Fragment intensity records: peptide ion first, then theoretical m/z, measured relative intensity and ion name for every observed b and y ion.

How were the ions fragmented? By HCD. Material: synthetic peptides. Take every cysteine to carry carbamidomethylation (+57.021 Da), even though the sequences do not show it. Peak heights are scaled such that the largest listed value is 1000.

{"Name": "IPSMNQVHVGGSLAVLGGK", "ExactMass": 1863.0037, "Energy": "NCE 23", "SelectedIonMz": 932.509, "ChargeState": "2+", "peaks": [[147.113, 64, "y(1)"], [261.156, 418, "y(3)"], [374.240, 324, "y(4)"], [473.308, 89, "y(5)"], [671.318, 100, "b(6)"], [696.359, 103, "b(14)++"], [745.893, 339, "b(15)++"], [770.387, 470, "b(7)"], [783.925, 110, "y(16)++"], [802.435, 166, "b(16)++"], [827.441, 679, "y(17)++"], [830.946, 129, "b(17)++"], [858.504, 917, "y(10)"], [859.456, 145, "b(18)++"], [875.967, 1000, "y(18)++"], [907.445, 157, "b(8)"], [957.573, 346, "y(11)"], [1006.514, 617, "b(9)"], [1094.632, 563, "y(12)"], [1193.700, 138, "y(13)"]]}

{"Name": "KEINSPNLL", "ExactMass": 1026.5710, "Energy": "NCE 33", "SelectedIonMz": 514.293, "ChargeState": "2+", "peaks": [[132.102, 242, "y(1)"], [243.140, 9, "b(4)++"], [245.186, 147, "y(2)"], [258.145, 35, "b(2)"], [286.656, 7, "b(5)++"], [335.182, 18, "b(6)++"], [359.229, 5, "y(3)"], [371.229, 125, "b(3)"], [392.203, 23, "b(7)++"], [448.745, 55, "b(8)++"], [456.282, 56, "y(4)"], [485.272, 54, "b(4)"], [543.314, 18, "y(5)"], [572.304, 350, "b(5)"], [669.357, 39, "b(6)"], [783.400, 1000, "b(7)"], [896.484, 146, "b(8)"]]}

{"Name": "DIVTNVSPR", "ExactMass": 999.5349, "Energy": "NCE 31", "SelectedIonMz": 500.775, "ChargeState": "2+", "peaks": [[175.119, 29, "y(1)"], [229.118, 492, "b(2)"], [272.172, 74, "y(2)"], [328.187, 79, "b(3)"], [337.185, 21, "y(6)++"], [359.204, 223, "y(3)"], [386.719, 10, "y(7)++"], [429.234, 21, "b(4)"], [458.272, 156, "y(4)"], [543.277, 3, "b(5)"], [572.315, 398, "y(5)"], [642.346, 14, "b(6)"], [673.363, 1000, "y(6)"], [772.431, 777, "y(7)"]]}